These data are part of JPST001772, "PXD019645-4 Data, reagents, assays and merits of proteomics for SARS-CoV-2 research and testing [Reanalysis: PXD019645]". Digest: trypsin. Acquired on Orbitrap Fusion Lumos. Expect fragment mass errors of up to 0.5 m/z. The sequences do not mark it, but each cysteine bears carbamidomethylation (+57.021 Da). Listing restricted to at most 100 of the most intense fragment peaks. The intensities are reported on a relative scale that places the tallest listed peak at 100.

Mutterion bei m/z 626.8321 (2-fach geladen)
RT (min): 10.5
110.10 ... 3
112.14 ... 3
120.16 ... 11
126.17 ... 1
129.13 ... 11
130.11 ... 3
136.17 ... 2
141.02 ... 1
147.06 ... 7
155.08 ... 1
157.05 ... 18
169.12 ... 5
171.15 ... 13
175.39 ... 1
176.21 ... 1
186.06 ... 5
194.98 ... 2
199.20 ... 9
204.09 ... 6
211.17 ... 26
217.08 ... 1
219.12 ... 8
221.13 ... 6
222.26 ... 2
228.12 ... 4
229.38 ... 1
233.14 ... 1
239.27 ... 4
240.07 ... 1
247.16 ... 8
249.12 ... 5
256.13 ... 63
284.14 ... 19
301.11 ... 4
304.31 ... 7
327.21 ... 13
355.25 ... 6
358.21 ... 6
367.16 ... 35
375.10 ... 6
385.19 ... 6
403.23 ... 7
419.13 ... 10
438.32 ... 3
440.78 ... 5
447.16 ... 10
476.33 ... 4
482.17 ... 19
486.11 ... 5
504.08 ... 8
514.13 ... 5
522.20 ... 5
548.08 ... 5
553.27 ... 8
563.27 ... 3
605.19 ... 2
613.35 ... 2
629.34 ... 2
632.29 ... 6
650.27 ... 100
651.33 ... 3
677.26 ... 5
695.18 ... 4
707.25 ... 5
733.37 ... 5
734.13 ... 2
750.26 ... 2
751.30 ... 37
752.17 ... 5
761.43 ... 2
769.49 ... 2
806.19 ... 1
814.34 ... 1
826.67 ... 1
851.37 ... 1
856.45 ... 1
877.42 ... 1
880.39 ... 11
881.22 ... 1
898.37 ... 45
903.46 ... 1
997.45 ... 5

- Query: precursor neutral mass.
  By the relation M = (m/z − 1.00728) × 2, M is 1251.650 Da.

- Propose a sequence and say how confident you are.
  VGVVFTPADYGK, 99%

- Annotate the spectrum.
  120.16 → immonium F
129.13 → a2 or y1-H2O
136.17 → immonium Y
147.06 → y1
157.05 → b2
186.06 → y2-H2O
204.09 → y2
228.12 → a3
256.13 → b3
327.21 → a4
355.25 → b4
367.16 → y3
482.17 → y4
553.27 → y5
632.29 → y6-H2O
650.27 → y6
651.33 → y6 M+1
733.37 → y7-H2O
751.30 → y7
752.17 → y7 M+1
880.39 → y8-H2O
881.22 → y8-H2O M+1
898.37 → y8
997.45 → y9

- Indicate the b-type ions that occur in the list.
  b2, b3 and b4.

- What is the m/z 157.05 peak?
  At m/z 157.05: b2, corresponding to the first 2 residues (VG), charge 1+.

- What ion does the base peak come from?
  The identity of the m/z 650.27 peak is y6: the last 6 residues (PADYGK), charge 1+.